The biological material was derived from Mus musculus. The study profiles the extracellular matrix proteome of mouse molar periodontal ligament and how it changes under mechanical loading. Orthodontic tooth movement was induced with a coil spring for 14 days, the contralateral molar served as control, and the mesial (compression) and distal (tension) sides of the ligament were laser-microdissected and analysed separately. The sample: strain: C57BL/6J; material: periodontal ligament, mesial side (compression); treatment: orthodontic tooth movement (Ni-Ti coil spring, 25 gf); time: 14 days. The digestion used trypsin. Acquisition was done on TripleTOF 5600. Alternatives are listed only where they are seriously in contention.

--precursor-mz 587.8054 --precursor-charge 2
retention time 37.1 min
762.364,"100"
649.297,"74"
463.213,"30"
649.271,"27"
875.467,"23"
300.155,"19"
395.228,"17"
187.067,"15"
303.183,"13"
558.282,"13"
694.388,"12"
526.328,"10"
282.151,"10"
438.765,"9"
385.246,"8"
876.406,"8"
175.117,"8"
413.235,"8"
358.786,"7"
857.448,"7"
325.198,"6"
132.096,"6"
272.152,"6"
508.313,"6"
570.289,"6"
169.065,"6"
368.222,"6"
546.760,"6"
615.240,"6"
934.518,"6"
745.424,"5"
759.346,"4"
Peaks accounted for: 175.117 [y(1) +R], 649.271 [y(5)], 762.364 [y(6) +L], 300.155 [b(3) +VAE], 413.235 [b(4) +L], 526.328 [b(5) +L], 857.448 [y(7)-H2O], 395.228 [b(4)-H2O], 508.313 [b(5)-H2O], 385.246 [a(4)]
Possible peptides:
* VAELLSEEER, probability 0.90
PTMs: none | Chemical formula: C49H83N13O20 | Theoretical neutral mass: 1173.5877 Da | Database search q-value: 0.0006 | Order not fixed by the main ion series: V1-E3, S6-E9